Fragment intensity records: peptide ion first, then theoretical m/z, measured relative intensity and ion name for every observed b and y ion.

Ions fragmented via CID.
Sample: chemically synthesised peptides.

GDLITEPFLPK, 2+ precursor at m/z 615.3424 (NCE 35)
[244.166, 310] y2;
[286.140, 220] b3;
[357.250, 20] y3;
[399.224, 250] b4;
[472.776, 40] y8++;
[500.271, 140] b5;
[529.318, 90] y9++;
[601.371, 300] y5;
[629.314, 110] b6;
[730.413, 240] y6;
[831.461, 999] y7;
[873.435, 30] b8;
[944.545, 150] y8;
[986.519, 599] b9

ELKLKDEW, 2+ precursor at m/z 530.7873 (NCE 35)
[205.097, 696] y1;
[242.660, 91] b4++;
[243.134, 121] b2;
[289.134, 91] y4++;
[306.708, 121] b5++;
[334.140, 212] y2;
[371.229, 61] b3;
[409.724, 333] y6++;
[428.742, 454] b7++;
[449.167, 121] y3;
[466.266, 999] y7++;
[484.313, 151] b4;
[577.262, 272] y4;
[612.408, 61] b5;
[690.346, 424] y5;
[727.435, 363] b6;
[818.441, 394] y6;
[856.477, 666] b7

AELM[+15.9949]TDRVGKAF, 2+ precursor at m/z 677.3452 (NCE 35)
[201.087, 40] b2;
[237.123, 40] y2;
[314.171, 60] b3;
[365.218, 40] y3;
[422.240, 100] y4;
[461.206, 60] b4;
[495.240, 140] b9++;
[521.308, 160] y5;
[559.287, 300] b10++;
[577.305, 679] y10++;
[594.806, 999] b11++;
[641.827, 60] y11++;
[792.436, 80] y7;
[833.382, 120] b7;
[893.484, 220] y8;
[932.451, 240] b8;
[989.472, 200] b9;
[1040.519, 80] y9;
[1117.567, 80] b10;
[1153.603, 40] y10

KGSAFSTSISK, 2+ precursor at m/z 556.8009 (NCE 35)
[186.124, 60] b2;
[234.145, 300] y2;
[273.156, 10] b3;
[344.193, 50] b4;
[347.229, 50] y3;
[434.261, 100] y4;
[464.243, 10] y9++;
[483.748, 50] b10++;
[491.261, 110] b5;
[492.753, 30] y10++;
[535.309, 150] y5;
[578.293, 40] b6;
[622.341, 310] y6;
[679.341, 60] b7;
[766.373, 110] b8;
[769.409, 340] y7;
[840.446, 130] y8;
[879.457, 480] b9;
[927.478, 220] y9;
[966.489, 340] b10;
[984.500, 999] y10

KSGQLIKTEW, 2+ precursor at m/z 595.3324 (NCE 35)
[205.097, 190] y1;
[216.134, 50] b2;
[273.156, 50] b3;
[314.195, 10] b6++;
[334.140, 40] y2;
[338.687, 20] y5++;
[378.242, 20] b7++;
[401.214, 40] b4;
[428.766, 50] b8++;
[435.187, 90] y3;
[493.287, 879] b9++;
[514.298, 230] b5;
[531.285, 20] y9++;
[563.282, 799] y4;
[627.382, 999] b6;
[676.366, 360] y5;
[755.477, 849] b7;
[789.451, 230] y6;
[856.525, 170] b8;
[917.509, 30] y7;
[974.531, 250] y8;
[985.568, 330] b9;
[1061.563, 669] y9

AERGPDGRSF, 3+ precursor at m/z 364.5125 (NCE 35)
[166.086, 20] y1;
[201.087, 100] b2;
[207.608, 20] b4++;
[233.624, 10] y4++;
[253.118, 10] y2;
[256.135, 60] b5++;
[291.138, 30] y5++;
[313.648, 190] b6++;
[339.664, 70] y6++;
[357.188, 20] b3;
[409.219, 10] y3;
[414.210, 100] b4;
[420.210, 20] b8++;
[446.225, 999] y8++;
[463.726, 40] b9++;
[466.241, 280] y4;
[511.262, 559] b5;
[581.268, 140] y5

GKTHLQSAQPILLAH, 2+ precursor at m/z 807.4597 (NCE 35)
[227.114, 10] y2;
[340.198, 70] y3;
[376.706, 20] b7++;
[412.225, 10] b8++;
[424.230, 70] b4;
[431.761, 30] y8++;
[453.282, 140] y4;
[475.277, 30] y9++;
[476.254, 10] b9++;
[524.780, 20] b10++;
[537.314, 130] b5;
[539.306, 310] y10++;
[566.366, 270] y5;
[581.322, 200] b11++;
[595.848, 50] y11++;
[637.864, 120] b12++;
[663.419, 390] y6;
[664.378, 320] y12++;
[665.373, 180] b6;
[694.406, 340] b13++;
[714.902, 729] y13++;
[729.925, 759] b14++;
[752.405, 170] b7;
[778.949, 450] y14++;
[791.477, 140] y7;
[823.442, 150] b8;
[862.515, 110] y8;
[949.547, 190] y9;
[951.501, 400] b9;
[1048.553, 40] b10;
[1077.605, 110] y10;
[1161.637, 110] b11;
[1190.689, 130] y11;
[1274.722, 210] b12;
[1327.748, 50] y12;
[1387.806, 330] b13;
[1458.843, 999] b14

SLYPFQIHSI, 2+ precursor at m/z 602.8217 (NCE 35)
[201.123, 80] b2;
[356.193, 40] y3;
[364.187, 260] b3;
[372.706, 50] y6++;
[421.232, 100] y7++;
[469.277, 30] y4;
[493.758, 30] b8++;
[502.764, 999] y8++;
[537.274, 30] b9++;
[736.366, 20] b6;
[744.404, 20] y6;
[841.457, 979] y7;
[849.451, 30] b7;
[986.509, 10] b8;
[1004.520, 170] y8

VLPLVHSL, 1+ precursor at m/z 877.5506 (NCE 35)
[310.213, 40] b3;
[356.193, 280] y3;
[423.297, 40] b4;
[455.261, 60] y4;
[522.365, 150] b5;
[568.345, 30] y5;
[659.424, 500] b6;
[665.398, 999] y6;
[746.456, 440] b7;
[778.482, 20] y7

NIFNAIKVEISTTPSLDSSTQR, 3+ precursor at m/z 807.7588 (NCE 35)
[404.225, 36] y3;
[491.257, 36] y4;
[495.746, 262] y9++;
[515.290, 24] b9++;
[546.270, 95] y10++;
[560.283, 24] b5;
[571.832, 48] b10++;
[578.289, 71] y5;
[596.794, 24] y11++;
[615.348, 48] b11++;
[640.310, 36] y12++;
[665.872, 36] b12++;
[673.367, 119] b6;
[693.316, 166] y6;
[696.852, 36] y13++;
[716.396, 226] b13++;
[761.373, 36] y14++;
[764.922, 71] b14++;
[864.980, 83] b16++;
[874.955, 24] y16++;
[893.432, 59] y8;
[900.530, 36] b8;
[922.494, 83] b17++;
[931.497, 36] y17++;
[966.010, 59] b18++;
[967.015, 48] y18++;
[990.485, 999] y9;
[1009.526, 83] b19++;
[1024.037, 24] y19++;
[1029.573, 48] b9;
[1060.050, 24] b20++;
[1091.533, 119] y10;
[1097.571, 59] y20++;
[1124.079, 36] b21++;
[1142.657, 59] b10;
[1192.580, 24] y11;
[1229.689, 24] b11;
[1279.612, 12] y12;
[1330.737, 24] b12;
[1431.784, 107] b13

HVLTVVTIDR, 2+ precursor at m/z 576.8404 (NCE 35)
[175.119, 20] y1;
[237.135, 320] b2;
[350.219, 50] b3;
[403.230, 20] y3;
[451.266, 20] b4;
[504.278, 60] y4;
[550.335, 50] b5;
[603.346, 130] y5;
[649.403, 30] b6;
[702.414, 80] y6;
[750.451, 10] b7;
[803.462, 240] y7;
[916.546, 999] y8;
[978.562, 40] b9;
[1015.615, 110] y9

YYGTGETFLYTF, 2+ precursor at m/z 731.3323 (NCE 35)
[267.134, 608] y2;
[327.134, 65] b2;
[384.155, 43] b3;
[430.197, 456] y3;
[485.203, 87] b4;
[542.225, 152] b5;
[543.281, 304] y4;
[671.267, 391] b6;
[690.350, 413] y5;
[772.315, 217] b7;
[791.397, 608] y6;
[919.383, 326] b8;
[920.440, 369] y7;
[977.461, 65] y8;
[1032.467, 912] b9;
[1135.531, 43] y10;
[1195.531, 999] b10;
[1296.578, 391] b11;
[1298.594, 65] y11